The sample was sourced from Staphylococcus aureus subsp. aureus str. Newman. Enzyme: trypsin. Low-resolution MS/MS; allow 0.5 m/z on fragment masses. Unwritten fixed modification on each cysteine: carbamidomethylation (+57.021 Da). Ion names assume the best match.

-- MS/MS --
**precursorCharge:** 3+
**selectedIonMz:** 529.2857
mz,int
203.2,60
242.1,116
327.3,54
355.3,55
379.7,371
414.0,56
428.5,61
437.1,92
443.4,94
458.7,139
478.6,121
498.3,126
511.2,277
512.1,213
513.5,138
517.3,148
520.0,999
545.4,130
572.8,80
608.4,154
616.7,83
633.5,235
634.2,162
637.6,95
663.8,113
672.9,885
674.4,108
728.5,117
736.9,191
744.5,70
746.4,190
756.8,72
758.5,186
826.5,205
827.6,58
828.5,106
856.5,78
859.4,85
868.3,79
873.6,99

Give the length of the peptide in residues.
A total of 15 residues.

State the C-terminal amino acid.
Lysine [K].

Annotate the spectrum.
203.2 = y3^2 +HLK(+8), 758.5 = y7, 379.7 = y7^2, 873.6 = y8 +D, 437.1 = y8^2, 572.8 = y11^2 +SIA, 608.4 = y12^2 +A, 672.9 = y13^2 +E, 736.9 = y14^2 +Q, 242.1 = b2 +IQ, 828.5 = b8, 856.5 = y8-17, 428.5 = y8-18^2

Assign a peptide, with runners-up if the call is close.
{"IQEASIADPANAHLK(+8)": "99%"}

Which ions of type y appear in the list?
y3, y7, y8, y11, y12, y13 and y14.

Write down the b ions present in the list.
b2 and b8.